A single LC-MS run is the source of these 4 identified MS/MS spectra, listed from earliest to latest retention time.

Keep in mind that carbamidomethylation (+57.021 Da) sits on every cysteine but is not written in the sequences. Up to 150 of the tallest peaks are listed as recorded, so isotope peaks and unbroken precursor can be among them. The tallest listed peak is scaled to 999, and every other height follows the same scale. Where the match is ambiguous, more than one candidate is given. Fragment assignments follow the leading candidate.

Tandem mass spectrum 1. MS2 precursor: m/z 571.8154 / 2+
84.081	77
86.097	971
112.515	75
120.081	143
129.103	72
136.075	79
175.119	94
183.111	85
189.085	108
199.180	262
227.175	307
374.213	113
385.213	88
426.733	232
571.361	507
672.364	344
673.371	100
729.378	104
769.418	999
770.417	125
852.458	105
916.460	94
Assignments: y1 +R (175.119); y6 (672.364); y7 +P (769.418); y7^2 (385.213); y8 +M(ox) (916.460); b2 +II (227.175); b3 +M(ox) (374.213); y8-64 (852.458); a2 (199.180); L/I immonium (86.097); y6 13C (673.371); y7 13C (770.417)
Likeliest peptide: IIM(ox)PPSALER - fairly high, 90%
Theoretical neutral mass: 1141.6165 Da | Cleavages seen: 4 of 9 | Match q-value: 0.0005 | Observed mass: 1141.616 Da

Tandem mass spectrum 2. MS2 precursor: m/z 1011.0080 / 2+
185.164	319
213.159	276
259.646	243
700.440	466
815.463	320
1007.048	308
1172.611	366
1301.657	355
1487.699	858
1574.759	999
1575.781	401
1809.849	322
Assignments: y6 (700.440); y7 +D (815.463); y10 +EDL (1172.611); y11 +E (1301.657); y13 +GE (1487.699); y14 +S (1574.759); b2 +IV (213.159); a2 (185.164)
Likeliest peptide: IVYASGEEEDLDLAEIVR - fairly high, 90%
Theoretical neutral mass: 2020.0001 Da | Cleavages seen: 7 of 17 | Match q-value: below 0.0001 | Observed mass: 2020.001 Da

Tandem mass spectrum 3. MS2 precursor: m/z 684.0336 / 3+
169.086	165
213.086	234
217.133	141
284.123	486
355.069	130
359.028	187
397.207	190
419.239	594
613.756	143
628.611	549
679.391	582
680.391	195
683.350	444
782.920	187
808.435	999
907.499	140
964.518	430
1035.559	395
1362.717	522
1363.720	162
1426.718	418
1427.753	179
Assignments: y3 +PFR (419.239); y5 +FI (679.391); y6 +E (808.435); y7 +V (907.499); y8 +G (964.518); y9 +A (1035.559); y12 +PFM(ox) (1426.718); y12-64 (1362.717); int PD (213.086); int PDA (284.123); int PDAL (397.207); y5 13C (680.391); y12-64 13C (1363.720)
Likeliest peptide: VPDALKPFM(ox)AGVEFIPFR - fairly high, 90%
Theoretical neutral mass: 2049.0758 Da | Cleavages seen: 7 of 17 | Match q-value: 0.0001 | Observed mass: 2049.079 Da

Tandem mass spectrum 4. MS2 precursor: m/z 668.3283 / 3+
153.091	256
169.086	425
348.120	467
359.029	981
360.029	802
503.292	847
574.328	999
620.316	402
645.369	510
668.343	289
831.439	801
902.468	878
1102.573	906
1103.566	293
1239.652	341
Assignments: y4 (503.292); y5 +A (574.328); y6 +A (645.369); y8 +DA (831.439); y9 +A (902.468); y11 +SL (1102.573); y12 +H (1239.652); y12^2 (620.316); b3-18 (348.120)
Likeliest peptide: DSYVDLAHSLADAAAQVTR - fairly high, 90%
Theoretical neutral mass: 2001.9756 Da | Cleavages seen: 7 of 18 | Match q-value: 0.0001 | Observed mass: 2001.963 Da

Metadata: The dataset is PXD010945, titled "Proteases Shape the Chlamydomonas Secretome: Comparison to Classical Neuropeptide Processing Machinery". The sample was obtained from Chlamydomonas reinhardtii. Experimental condition: material: soluble secretome of mating gametes; extract: SDS-PAGE gel slice, tryptic digest. Enzyme: trypsin. Spectrometer: Orbitrap Fusion.